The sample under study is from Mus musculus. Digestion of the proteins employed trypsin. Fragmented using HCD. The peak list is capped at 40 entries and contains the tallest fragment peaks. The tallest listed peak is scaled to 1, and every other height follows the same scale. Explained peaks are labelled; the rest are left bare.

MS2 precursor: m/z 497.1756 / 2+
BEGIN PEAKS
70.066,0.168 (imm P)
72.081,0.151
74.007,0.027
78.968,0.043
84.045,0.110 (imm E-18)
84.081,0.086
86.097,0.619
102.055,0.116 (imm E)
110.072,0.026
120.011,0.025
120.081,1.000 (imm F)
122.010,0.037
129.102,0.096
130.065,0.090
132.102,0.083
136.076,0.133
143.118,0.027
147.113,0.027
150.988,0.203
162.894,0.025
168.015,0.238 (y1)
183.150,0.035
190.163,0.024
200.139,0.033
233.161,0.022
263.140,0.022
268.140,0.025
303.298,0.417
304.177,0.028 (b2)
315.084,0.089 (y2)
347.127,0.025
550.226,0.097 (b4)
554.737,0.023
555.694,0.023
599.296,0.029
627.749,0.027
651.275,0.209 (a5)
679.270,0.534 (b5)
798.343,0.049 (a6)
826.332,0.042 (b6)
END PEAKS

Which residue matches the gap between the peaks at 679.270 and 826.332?
The interval measures 147.062 and matches phenylalanine (F), residue mass 147.068.

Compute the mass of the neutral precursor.
The expression (m/z − 1.00728) × 2 evaluates to 992.337 Da.

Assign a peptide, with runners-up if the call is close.
RFPC[Methylthio]EFC[Methylthio] (confidence 90%)